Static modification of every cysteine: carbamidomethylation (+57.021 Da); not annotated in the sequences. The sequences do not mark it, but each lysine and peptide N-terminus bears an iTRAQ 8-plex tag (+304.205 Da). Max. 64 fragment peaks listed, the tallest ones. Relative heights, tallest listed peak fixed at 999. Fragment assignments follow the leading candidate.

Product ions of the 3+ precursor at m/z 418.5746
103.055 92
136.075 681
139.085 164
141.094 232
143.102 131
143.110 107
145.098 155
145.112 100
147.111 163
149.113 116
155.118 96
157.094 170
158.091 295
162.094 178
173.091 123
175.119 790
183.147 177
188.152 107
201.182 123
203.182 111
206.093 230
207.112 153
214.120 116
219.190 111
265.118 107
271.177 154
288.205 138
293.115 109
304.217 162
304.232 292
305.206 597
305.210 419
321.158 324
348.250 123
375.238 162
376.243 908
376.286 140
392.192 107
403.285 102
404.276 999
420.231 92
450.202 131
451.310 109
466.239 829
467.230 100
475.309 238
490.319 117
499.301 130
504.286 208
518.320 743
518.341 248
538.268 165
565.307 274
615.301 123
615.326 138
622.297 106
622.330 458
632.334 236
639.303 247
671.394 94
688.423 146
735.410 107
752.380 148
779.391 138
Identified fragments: 175.119 is y1 | 288.205 is y2 | 375.238 is y3 | 504.286 is y4 | 632.334 is y5 | 779.391 is y6 | 376.243 is b1 | 475.309 is b2 | 158.091 is y1-NH3 | 271.177 is y2-NH3 | 615.301 is y5-NH3 | 348.250 is a1 | 305.210 is cleaved tag
Best hit: AVFQESIR [99%]
Mass error: -5.0 ppm
Cleavages seen: 7 of 7
Protein match: Kinesin-like protein (KIF2A, A0ABI7YBP7)
Neutral mass: 1252.702 Da
Order taken from the database: none

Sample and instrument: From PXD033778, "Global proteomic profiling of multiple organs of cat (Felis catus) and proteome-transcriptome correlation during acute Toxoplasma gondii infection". Species: Felis catus. Recorded for this sample: time: 7 days post-infection. Proteolytic enzyme: trypsin. What were the spectra measured on? TripleTOF 5600.